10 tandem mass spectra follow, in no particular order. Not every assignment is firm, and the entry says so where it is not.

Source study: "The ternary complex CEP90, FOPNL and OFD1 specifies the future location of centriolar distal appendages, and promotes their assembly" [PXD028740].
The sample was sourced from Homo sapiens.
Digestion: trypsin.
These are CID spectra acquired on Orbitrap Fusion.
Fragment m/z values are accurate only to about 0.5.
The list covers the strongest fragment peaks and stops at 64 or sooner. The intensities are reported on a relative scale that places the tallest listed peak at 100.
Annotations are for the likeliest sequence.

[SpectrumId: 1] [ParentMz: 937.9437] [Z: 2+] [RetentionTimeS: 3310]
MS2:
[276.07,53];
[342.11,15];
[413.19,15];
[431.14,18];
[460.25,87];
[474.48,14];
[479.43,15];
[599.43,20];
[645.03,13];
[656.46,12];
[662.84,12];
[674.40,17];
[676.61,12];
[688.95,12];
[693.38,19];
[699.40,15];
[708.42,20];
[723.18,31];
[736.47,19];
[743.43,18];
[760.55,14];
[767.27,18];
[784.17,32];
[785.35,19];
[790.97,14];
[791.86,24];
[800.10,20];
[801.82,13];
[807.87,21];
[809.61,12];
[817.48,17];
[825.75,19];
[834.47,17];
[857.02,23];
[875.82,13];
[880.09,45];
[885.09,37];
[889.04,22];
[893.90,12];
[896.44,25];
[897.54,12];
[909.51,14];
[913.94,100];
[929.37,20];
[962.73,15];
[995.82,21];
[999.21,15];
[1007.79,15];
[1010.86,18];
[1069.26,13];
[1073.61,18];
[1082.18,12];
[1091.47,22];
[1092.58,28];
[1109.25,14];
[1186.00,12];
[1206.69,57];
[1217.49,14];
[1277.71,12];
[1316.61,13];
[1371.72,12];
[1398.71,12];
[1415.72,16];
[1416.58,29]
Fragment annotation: y4 at 460.25, y2 at 276.07, y8 at 885.09, y7 at 784.17, b11 at 1091.47, y7 isotope at 785.35, b11-H2O at 1073.61, y7-NH3 at 767.27, a8 at 834.47, b14 at 1415.72, b13 at 1316.61, b14-NH3 at 1398.71
Peptide candidates:
1) NHLSPQQGGATPQVPSPC[Carbamidomethyl] - moderate
Measured neutral mass: 1873.873 Da

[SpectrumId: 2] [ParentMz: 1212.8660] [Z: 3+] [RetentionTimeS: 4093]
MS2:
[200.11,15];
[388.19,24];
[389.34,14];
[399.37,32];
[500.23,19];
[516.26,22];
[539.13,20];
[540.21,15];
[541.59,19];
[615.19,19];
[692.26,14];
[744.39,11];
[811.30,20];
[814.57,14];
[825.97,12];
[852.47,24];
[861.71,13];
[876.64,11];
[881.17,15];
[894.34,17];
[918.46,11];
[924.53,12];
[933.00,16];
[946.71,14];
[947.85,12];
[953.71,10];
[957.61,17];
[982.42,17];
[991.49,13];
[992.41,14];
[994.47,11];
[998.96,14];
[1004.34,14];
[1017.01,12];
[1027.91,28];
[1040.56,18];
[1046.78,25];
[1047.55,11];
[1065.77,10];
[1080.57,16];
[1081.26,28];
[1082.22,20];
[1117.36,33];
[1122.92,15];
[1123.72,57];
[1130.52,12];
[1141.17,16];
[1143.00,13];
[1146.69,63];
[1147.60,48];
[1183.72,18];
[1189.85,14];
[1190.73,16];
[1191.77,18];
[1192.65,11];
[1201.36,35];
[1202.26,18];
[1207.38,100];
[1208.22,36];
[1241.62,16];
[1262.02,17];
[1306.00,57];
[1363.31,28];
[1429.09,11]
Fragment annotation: y21++ or y33+++ at 1146.69, y25++ at 1306.00, b4 at 399.37, y26++ at 1363.31, y30+++ at 1046.78, y4 at 388.19, y5 at 516.26, b5 at 500.23, y6 or y12++ at 615.19, y24++ at 1262.02, b9-H2O at 894.34, y32+++ at 1122.92, b2 at 200.11, y8 at 814.57
Peptide candidates:
1) AQAQTGPEEDSGSSEEESDSEEEAETLAQVKPSGK - high
PTMs: none
Theoretical neutral mass: 3635.5718 Da
Mass error: +1.2 ppm
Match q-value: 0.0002
Protein's organism: Homo sapiens
Measured neutral mass: 3635.576 Da
Residues the ladder does not order: A1-Q2, G6-E9, G12-L27, A28-V30, P32-K35

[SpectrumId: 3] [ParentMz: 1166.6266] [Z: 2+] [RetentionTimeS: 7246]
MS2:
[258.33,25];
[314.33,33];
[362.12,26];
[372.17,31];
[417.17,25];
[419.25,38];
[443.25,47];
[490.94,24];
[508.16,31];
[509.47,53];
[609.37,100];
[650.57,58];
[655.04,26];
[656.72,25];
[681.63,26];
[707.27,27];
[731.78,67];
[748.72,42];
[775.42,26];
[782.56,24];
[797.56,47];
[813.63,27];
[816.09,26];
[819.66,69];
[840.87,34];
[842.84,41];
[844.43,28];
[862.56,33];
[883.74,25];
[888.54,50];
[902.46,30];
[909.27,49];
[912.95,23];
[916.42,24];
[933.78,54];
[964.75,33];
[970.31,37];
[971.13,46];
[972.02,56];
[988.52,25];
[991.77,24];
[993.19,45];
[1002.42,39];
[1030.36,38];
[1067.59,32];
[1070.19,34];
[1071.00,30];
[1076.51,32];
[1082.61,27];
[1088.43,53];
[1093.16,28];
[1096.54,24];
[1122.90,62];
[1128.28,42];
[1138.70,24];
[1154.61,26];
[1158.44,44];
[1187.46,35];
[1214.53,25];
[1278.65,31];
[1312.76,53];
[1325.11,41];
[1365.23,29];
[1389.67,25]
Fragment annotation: y6 at 609.37, y8 at 819.66, b6-H2O at 650.57, y9 at 933.78, b4 at 443.25, b3 at 314.33, y5 at 508.16, b9 at 991.77
Peptide candidates:
1) SLIEKPPILSSSFNPITGTM[Oxidation]LA - moderate
Measured neutral mass: 2331.239 Da

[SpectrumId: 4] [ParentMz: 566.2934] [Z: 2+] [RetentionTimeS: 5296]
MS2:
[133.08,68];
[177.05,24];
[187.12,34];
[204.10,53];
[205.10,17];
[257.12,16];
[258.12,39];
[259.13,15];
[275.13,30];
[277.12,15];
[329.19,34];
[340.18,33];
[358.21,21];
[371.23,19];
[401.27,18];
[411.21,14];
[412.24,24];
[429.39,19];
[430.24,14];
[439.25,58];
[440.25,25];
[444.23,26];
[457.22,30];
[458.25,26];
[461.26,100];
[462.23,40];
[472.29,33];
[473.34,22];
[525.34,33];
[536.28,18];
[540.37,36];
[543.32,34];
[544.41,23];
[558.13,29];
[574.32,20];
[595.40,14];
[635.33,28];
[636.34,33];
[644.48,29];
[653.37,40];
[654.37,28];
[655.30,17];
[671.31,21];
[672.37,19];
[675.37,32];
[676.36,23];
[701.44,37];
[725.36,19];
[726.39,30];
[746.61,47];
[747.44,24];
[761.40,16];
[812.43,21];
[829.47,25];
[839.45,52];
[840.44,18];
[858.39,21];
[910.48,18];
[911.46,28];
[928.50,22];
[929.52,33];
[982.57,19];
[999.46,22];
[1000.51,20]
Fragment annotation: y4 at 461.26, y1 at 133.08, b5-H2O at 439.25, y2 at 204.10, b8-H2O at 839.45, b7-H2O at 653.37, y4 isotope at 462.23, b4-H2O at 340.18, y6 at 675.37, y3 at 275.13, b5 at 457.22, b9-NH3 at 911.46, y4-NH3 at 444.23, a8 at 829.47, b10 at 999.46, b9 at 928.50, b7 at 671.31, b4 at 358.21, y8-NH3 at 858.39, y5 at 574.32, b10-NH3 at 982.57, b9-H2O at 910.48, b3 at 257.12
Peptide candidates:
1) AGQTVTIWAAN - very high
PTMs: none
Theoretical neutral mass: 1130.5720 Da
Mass error: +0.2 ppm
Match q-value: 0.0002
Protein's organism: Homo sapiens
Measured neutral mass: 1130.572 Da
Residues the ladder does not order: A1-Q3

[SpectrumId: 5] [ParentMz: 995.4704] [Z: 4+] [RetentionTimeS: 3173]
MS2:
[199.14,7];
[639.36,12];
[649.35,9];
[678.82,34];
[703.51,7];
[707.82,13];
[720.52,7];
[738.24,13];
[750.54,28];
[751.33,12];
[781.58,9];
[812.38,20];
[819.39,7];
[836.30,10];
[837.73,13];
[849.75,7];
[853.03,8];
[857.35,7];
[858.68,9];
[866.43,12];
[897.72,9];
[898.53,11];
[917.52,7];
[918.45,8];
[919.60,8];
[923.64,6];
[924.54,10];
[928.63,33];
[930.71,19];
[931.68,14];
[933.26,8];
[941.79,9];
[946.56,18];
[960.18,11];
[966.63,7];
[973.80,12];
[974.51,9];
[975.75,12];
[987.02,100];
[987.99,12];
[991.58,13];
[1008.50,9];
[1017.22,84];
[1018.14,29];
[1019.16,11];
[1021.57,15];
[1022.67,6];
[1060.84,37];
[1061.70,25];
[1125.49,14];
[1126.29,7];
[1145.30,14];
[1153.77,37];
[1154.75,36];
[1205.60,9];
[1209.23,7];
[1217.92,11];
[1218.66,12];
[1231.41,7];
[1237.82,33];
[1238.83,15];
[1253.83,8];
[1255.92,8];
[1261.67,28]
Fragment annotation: y19++ at 1017.22, y20++ at 1060.84, y22++ at 1153.77, y19+++ at 678.82, y8 at 928.63, y21++ at 1125.49, y20+++ at 707.82, b19++ at 973.80, y23++ at 1217.92, y24+++ at 836.30, y19-H2O++ at 1008.50, b24-H2O++ at 1205.60, b9 at 918.45, y24++ at 1253.83, b2 at 199.14, y23-H2O++ at 1209.23, b8 at 819.39
Peptide candidates:
1) VVAPVESHVPESNQAQGESPAANEGTTVQHPEAPQ[Deamidated]EEK - very low
2) VVAPVESHVPESNQAQGESPAAN[Deamidated]EGTTVQHPEAPQEEK - very low
3) VVAPVESHVPESNQAQGESPAANEGTTVQ[Deamidated]HPEAPQEEK - very low
The site of the modification is ambiguous.
Measured neutral mass: 3977.852 Da

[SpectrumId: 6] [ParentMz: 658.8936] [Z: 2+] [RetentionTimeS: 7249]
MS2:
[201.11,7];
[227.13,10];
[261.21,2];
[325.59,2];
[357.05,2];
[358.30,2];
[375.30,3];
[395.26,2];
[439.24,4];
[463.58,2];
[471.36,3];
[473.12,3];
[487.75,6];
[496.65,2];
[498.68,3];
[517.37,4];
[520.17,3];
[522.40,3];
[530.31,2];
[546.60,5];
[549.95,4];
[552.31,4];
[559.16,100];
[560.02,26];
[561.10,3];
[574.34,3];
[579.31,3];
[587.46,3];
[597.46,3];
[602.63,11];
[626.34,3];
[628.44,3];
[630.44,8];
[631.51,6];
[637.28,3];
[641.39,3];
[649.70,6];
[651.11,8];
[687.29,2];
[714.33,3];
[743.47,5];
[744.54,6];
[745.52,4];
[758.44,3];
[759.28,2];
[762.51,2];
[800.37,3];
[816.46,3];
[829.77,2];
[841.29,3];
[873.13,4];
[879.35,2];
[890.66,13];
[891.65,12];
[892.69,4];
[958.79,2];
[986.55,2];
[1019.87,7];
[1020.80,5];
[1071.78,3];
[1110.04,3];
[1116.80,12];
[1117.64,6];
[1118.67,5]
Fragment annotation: y10++ at 559.16, y8 at 890.66, y10 at 1116.80, y11++ at 602.63, y6 at 630.44, b2 at 201.11, y10 isotope at 1117.64, y7 at 743.47, y5 at 517.37, b5 at 574.34, b7 at 800.37, b6 at 687.29
Peptide candidates:
1) LSPEFLLTGVLK - very high
PTMs: none
Theoretical neutral mass: 1315.7751 Da
Mass error: -1.9 ppm
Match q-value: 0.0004
Protein's organism: Homo sapiens
Measured neutral mass: 1315.773 Da
Residues the ladder does not order: P3-E4, T8-K12

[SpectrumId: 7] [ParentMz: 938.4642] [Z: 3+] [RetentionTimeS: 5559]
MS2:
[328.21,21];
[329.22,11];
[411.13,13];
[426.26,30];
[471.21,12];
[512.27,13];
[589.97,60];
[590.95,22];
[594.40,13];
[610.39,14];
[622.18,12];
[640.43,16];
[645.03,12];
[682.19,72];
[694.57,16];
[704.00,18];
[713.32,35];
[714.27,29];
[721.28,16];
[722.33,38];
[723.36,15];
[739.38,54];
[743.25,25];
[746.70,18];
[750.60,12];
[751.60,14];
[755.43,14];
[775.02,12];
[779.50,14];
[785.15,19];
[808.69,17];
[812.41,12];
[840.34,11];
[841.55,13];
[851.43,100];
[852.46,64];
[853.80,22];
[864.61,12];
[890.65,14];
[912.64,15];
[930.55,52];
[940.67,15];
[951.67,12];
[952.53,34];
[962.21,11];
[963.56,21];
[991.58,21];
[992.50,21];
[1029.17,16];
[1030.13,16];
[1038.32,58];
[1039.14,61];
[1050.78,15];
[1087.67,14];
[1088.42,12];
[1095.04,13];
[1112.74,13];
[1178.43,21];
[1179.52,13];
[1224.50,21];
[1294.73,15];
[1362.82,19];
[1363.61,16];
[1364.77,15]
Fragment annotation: y9 at 851.43, y14++ at 682.19, y9 isotope at 852.46, y12++ at 589.97, y20++ at 1038.32, b7 at 739.38, b7-NH3 at 722.33, y10 at 952.53, y9++ at 426.26, y14 at 1362.82, y15++ at 746.70, b7-NH3 isotope at 723.36, y21++ at 1087.67, b14++ at 775.02
Peptide candidates:
1) SLNPDLVPDEEIEPSPETPPPPASSAK - high
PTMs: none
Theoretical neutral mass: 2812.3654 Da
Mass error: +1.9 ppm
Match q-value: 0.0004
Protein's organism: Homo sapiens
Measured neutral mass: 2812.371 Da
Residues the ladder does not order: S1-L6, P8-I12, P16-E17, P19-K27

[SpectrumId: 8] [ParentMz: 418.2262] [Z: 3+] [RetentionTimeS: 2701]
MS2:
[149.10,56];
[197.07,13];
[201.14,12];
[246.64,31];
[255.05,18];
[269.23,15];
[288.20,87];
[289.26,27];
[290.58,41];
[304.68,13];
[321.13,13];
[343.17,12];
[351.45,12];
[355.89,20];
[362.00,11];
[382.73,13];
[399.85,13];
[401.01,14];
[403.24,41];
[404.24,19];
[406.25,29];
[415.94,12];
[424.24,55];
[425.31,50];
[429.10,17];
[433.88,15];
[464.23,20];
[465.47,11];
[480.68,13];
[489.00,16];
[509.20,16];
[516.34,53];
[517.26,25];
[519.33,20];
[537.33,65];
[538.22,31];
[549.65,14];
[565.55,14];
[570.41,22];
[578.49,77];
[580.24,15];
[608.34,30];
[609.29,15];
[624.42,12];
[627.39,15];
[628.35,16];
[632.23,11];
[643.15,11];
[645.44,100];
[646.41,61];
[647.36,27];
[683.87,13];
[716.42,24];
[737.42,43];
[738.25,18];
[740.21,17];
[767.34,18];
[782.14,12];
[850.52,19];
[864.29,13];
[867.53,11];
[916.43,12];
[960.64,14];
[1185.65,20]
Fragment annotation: y5 at 645.44, y2 at 288.20, b5 at 537.33, b4 at 424.24, y4 at 516.34, b7 at 737.42, y3 at 403.24, b5 isotope at 538.22, b6 at 608.34, b4-H2O or y7-H2O++ at 406.25, y6 at 716.42, b5-H2O at 519.33, b8 at 850.52, b7 isotope at 738.25, y5-NH3 at 628.35, b5++ at 269.23, y5-H2O at 627.39, b6 isotope at 609.29, b6++ at 304.68
Peptide candidates:
1) THGQLAEIDLR - very high
PTMs: none
Theoretical neutral mass: 1251.6571 Da
Mass error: -0.3 ppm
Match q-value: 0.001
Protein's organism: Homo sapiens
Measured neutral mass: 1251.657 Da
Residues the ladder does not order: T1-Q4, L10-R11

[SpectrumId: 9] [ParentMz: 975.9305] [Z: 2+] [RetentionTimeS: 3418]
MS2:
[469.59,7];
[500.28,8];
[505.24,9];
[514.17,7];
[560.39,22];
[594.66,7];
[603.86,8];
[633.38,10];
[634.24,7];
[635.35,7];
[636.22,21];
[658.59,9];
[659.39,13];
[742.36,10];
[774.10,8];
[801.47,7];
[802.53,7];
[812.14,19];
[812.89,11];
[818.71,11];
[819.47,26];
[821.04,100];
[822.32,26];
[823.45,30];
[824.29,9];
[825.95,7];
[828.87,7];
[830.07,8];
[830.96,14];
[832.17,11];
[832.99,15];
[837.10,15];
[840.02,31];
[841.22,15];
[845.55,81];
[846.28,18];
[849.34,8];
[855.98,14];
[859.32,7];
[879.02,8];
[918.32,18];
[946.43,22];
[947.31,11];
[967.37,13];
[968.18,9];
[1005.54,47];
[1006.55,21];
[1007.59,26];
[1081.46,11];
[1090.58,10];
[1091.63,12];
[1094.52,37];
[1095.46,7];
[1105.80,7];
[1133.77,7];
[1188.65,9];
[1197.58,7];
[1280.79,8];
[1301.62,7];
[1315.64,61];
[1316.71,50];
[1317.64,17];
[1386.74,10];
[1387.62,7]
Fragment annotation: y13 at 1315.64, y13 isotope at 1316.71, y10 at 1005.54, y8 at 819.47, b9 at 946.43, b6 at 636.22, y10 isotope at 1006.55, b9 isotope at 947.31, y6 at 633.38, y14 at 1386.74, y13++ at 658.59, y15++ at 774.10, y8-H2O at 801.47, b13-NH3 at 1301.62
Peptide candidates:
1) MSGEC[Carbamidomethyl]APNVSVSVSTSHTT - high
PTMs: carbamidomethylation on C5
Theoretical neutral mass: 1949.8459 Da
Mass error: +0.3 ppm
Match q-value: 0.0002
Protein's organism: Homo sapiens
Measured neutral mass: 1949.846 Da
Residues the ladder does not order: M1-E4, P7-V9, S10-V11, S12-V13, S14-T19

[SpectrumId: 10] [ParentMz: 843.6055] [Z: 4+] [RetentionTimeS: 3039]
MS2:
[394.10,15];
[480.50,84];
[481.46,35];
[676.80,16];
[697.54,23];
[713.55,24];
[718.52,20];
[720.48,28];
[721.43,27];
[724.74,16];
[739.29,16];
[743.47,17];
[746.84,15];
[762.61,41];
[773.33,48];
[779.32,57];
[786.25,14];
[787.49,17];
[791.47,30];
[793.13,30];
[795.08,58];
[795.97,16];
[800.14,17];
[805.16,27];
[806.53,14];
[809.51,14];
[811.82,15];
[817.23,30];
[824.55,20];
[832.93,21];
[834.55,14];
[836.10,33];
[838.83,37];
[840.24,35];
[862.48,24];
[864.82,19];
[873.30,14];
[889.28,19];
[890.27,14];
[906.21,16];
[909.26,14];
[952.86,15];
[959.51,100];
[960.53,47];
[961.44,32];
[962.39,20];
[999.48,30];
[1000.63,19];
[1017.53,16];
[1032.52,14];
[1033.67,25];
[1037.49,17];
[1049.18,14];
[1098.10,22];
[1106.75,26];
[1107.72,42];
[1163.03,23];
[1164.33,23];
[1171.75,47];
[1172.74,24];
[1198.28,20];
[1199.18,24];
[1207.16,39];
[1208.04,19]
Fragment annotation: y10 at 959.51, y10++ at 480.50, b22++ at 1171.75, y10 isotope at 960.53, b23++ at 1207.16, y8 at 791.47, y7 at 720.48, b15++ at 805.16, y9 or b16++ at 862.48, b17++ at 906.21, b7 at 786.25, b8 at 873.30
Peptide candidates:
1) AEKPMDNSESSEESSDSADSEEAPAAMTAAQAK - high
PTMs: none
Theoretical neutral mass: 3370.3937 Da
Mass error: -0.2 ppm
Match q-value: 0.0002
Protein's organism: Homo sapiens
Measured neutral mass: 3370.393 Da
Residues the ladder does not order: A1-N7, E9-S15, D16-S17, A18-E22, P24-A25, M27-K33